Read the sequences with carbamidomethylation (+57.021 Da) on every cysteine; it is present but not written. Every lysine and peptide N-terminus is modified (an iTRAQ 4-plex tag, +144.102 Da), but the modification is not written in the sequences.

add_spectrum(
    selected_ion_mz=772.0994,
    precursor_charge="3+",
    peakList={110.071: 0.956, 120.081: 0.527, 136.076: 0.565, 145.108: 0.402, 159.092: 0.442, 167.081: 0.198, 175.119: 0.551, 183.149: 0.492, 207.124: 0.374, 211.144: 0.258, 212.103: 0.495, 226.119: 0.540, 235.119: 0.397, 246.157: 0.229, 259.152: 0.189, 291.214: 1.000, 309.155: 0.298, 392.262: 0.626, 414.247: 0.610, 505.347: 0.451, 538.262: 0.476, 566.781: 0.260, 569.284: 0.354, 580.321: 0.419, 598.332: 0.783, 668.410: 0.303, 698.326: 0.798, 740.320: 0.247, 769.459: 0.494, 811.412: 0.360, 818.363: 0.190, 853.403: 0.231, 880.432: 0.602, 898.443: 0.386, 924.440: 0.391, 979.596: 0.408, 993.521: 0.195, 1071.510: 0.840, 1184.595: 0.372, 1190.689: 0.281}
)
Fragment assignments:
291.214,y1 +K
392.262,y2 +T
505.347,y3 +L
668.410,y4 +Y
769.459,y5 +T
979.596,y7 +PI
1190.689,y9 +PN
246.157,b1 +T
414.247,b3 +PA
598.332,b5 +PS
580.321,b5-H2O
993.521,b9-H2O
309.155,PNP internal
136.076,imm. Y
145.108,cleaved tag
Putative peptide: TPAPSPQTSLPNPITYLTK
ID confidence: 0.99
Chemical formula: C100[13C]6H172N24[15N]2O31
Precursor mass error: -2.6 ppm
Share of listed intensity explained: 39%
Cleavages seen: 10 of 18
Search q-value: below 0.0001
Organism: Mus musculus

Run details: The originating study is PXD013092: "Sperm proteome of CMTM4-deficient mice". Organism: Mus musculus. Sample conditions: material: sperm; itraq mix: Cmtm4 knockout and wild type. The digestion used trypsin. Tandem mass spectra were obtained on Q Exactive.